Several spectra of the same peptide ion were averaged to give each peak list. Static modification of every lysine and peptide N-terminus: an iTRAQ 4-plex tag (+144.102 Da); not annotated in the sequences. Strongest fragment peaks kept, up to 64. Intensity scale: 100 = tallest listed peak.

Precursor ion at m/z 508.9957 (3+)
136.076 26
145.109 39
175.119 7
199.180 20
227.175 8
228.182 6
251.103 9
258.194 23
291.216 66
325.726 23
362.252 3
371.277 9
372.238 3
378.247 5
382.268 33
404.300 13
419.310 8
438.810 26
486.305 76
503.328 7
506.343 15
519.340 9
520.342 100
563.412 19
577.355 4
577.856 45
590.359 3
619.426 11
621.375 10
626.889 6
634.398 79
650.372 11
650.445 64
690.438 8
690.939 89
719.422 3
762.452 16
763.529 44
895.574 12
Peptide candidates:
#1 IIDYLLSKK | very strong
PTMs: only the fixed ones
Chemical formula: C64[13C]9H125N14[15N]3O17
Calculated monoisotopic mass: 1523.9652 Da
Explained intensity: 75%
Peak labels: 291.216 -> y1+, 563.412 -> y2+, 650.445 -> y3+, 325.726 -> y3++, 763.529 -> y4+, 382.268 -> y4++, 438.810 -> y5++, 520.342 -> y6++, 577.856 -> y7++, 634.398 -> y8++, 258.194 -> b1+, 371.277 -> b2+, 486.305 -> b3+, 762.452 -> b5+, 199.180 -> LL-CO internal, 227.175 -> LL internal, 136.076 -> Y immonium, 145.109 -> whole tag

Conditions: In terms of species, the sample is from Plasmodium falciparum. Note that fragmentation was by HCD.